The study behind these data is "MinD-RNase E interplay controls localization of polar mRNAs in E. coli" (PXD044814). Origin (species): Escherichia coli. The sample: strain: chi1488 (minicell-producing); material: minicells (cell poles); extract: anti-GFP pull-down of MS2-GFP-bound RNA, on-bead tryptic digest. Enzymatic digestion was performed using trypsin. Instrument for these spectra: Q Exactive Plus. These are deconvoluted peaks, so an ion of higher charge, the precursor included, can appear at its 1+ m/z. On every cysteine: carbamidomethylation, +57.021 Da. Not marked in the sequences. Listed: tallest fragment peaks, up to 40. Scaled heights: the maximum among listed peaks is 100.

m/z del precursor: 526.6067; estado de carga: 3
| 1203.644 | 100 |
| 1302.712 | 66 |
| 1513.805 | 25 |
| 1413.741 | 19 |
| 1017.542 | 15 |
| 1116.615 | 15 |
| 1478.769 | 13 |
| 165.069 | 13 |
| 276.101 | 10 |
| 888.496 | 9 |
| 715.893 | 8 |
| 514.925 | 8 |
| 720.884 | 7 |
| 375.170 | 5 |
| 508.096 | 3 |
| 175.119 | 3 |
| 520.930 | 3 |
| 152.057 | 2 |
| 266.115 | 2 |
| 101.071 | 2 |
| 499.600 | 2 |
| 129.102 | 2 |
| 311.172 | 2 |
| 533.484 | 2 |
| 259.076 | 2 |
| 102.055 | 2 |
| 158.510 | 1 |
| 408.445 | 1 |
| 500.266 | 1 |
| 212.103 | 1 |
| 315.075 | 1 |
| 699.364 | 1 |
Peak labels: 101.071 (immonium Q), 102.055 (immonium E), 175.119 (y1), 212.103 (b2-CH4SO), 259.076 (b2-NH3), 276.101 (b2), 311.172 (b3-CH4SO), 375.170 (b3), 500.266 (y9-H2O++), 520.930 (parent-NH3+++), 715.893 (y13++), 888.496 (y8), 1017.542 (y9), 1116.615 (y10), 1203.644 (y11), 1302.712 (y12), 1413.741 (y13-NH3)
Top hit: M[+15.9949]QVSVETTQGLGRR (prob. 99%)
Modified residues: oxidation on M1
Elemental formula: C63H112N22O23S
Calculated monoisotopic mass: 1576.7991 Da
Share of listed intensity explained: 76%
Bond coverage: 7 of 13
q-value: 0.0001
From protein: Trigger factor (tig, P0A851)
Protein positions: 1-14
Organism: Escherichia coli
Order taken from the database: T7-R13